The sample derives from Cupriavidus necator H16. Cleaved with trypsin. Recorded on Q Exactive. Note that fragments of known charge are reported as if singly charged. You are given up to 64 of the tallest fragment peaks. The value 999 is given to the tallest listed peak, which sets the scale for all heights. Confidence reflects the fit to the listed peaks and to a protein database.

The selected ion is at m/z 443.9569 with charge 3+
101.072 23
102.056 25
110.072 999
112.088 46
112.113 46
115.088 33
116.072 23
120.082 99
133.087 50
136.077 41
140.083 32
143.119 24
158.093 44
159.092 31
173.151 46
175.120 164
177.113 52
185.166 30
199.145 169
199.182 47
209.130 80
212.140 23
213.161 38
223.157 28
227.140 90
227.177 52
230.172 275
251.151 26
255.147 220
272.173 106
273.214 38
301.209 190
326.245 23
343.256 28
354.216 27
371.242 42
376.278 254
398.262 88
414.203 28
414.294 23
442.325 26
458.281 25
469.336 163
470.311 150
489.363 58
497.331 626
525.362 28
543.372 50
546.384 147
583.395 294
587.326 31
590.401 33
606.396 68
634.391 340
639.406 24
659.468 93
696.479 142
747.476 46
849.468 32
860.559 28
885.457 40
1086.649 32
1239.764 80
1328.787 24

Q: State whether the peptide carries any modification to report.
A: Yes. Mods: a TMT 6/10/11-plex tag on the N-terminus.

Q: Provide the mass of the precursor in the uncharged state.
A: Take the m/z, subtract 1.00728, multiply what remains by 3, and you get 1328.849 Da.

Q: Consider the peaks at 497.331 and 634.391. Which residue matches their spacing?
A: Taking the difference yields 137.060, in agreement with histidine (H), residue mass 137.059.

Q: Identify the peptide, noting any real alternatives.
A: [+229.1629]-APVHLLVVPR (very strong, 99%)

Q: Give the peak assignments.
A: 175.120 [y1+]; 272.173 [y2+]; 371.242 [y3+]; 470.311 [y4+]; 583.395 [y5+]; 696.479 [y6+]; 301.209 [b1+]; 398.262 [b2+]; 497.331 [b3+]; 634.391 [b4+]; 747.476 [b5+]; 860.559 [b6+]; 158.093 [y1-NH3+]; 255.147 [y2-NH3+]; 354.216 [y3-NH3+]; 273.214 [a1+]; 469.336 [a3+]; 606.396 [a4+]; 185.166 [int LV-CO]; 199.145 [int VV]; 199.182 [int LL-CO]; 213.161 [int LV]; 223.157 [int HL-CO]; 227.177 [int LL]; 251.151 [int HL]; 326.245 [int LLV]; 110.072 [Imm-H]; 112.088 [Imm-R-NH3]; 230.172 [cleaved tag]

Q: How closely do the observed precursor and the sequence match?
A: The theoretical value, m/z 443.9571, yields a relative error of -0.5 ppm.

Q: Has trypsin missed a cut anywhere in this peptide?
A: No missed sites.